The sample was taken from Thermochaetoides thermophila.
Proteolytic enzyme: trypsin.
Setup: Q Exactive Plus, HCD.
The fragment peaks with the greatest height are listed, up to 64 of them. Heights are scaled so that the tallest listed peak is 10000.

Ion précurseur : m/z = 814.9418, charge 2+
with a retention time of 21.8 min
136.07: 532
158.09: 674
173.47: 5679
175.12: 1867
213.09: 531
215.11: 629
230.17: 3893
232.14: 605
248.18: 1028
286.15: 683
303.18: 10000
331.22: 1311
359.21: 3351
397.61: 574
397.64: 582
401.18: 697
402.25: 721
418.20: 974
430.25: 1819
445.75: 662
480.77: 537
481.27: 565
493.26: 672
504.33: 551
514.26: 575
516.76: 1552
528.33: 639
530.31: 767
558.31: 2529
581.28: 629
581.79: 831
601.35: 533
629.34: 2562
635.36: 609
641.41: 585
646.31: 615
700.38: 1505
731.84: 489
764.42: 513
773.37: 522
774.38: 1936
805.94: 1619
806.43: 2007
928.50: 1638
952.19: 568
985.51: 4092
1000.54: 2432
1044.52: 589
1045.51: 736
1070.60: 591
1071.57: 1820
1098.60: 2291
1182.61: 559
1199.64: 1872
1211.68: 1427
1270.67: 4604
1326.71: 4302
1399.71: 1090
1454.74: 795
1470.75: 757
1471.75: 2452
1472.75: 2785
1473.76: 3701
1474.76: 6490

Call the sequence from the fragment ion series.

Precursor m/z = 814.9418, charge = 2+, neutral mass = 1627.869 Da.

y ions in order from the C-terminus, measured from water plus a proton (19.018):
y1 175.12: +156.10 = R
y2 232.14: +57.02 = G
y3 303.18: +71.04 = A
y4 418.20: +115.02 = D
y(n) 1000.54: +582.34 = unidentified residues
y(n) 1071.57: +71.03 = A
y(n) 1199.64: +128.07 = Q
y(n) 1270.67: +71.03 = A
Difference between MH+ and the last y ion: 358.21 = E with the terminal +229.16

b ladder from the N-terminus, baseline proton = 1.007:
b1 359.21: +358.20 = E with the terminal +229.16
b2 430.25: +71.04 = A
b3 558.31: +128.06 = Q
b4 629.34: +71.03 = A
b5 700.38: +71.04 = A
b7 928.50: +228.12 = tentatively D + L/I, or E + V, order unknown
b8 985.51: +57.01 = G
b9 1098.60: +113.09 = L/I
b10 1211.68: +113.08 = L/I
b11 1326.71: +115.03 = D
Subtracting water and the last b ion from MH+: 284.16 = tentatively Q + R, order unknown

The steps fix [+229.1629]-EAQAA<gap 228.12>GLLDAGR, where a mass stands for residues that they leave open. Leu and Ile weigh the same, so both are written L.

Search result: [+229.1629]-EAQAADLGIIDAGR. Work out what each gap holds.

DL accounts for the 228.12 gap (calc. 228.111).
Calculated mass 1627.873 Da; observed 1627.869 Da.

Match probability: 99%
What each peak is: y1-NH3 at 158.09, y1 at 175.12, y2-NH3 at 215.11, cleaved tag at 230.17, y2 at 232.14, y3-NH3 at 286.15, y3 at 303.18, a1 at 331.22, b1 at 359.21, y4-NH3 at 401.18, a2 at 402.25, y4 at 418.20, b2 at 430.25, y5-NH3 at 514.26, a3 at 530.31, b3 at 558.31, a4 at 601.35, b4 at 629.34, b5 at 700.38, precursor-H2O++ at 805.94, precursor-NH3++ at 806.43, b7 at 928.50, b8 at 985.51, y10 at 1000.54, a9 at 1070.60, y11 at 1071.57, b9 at 1098.60, y12-NH3 at 1182.61, y12 at 1199.64, b10 at 1211.68, y13 at 1270.67, b11 at 1326.71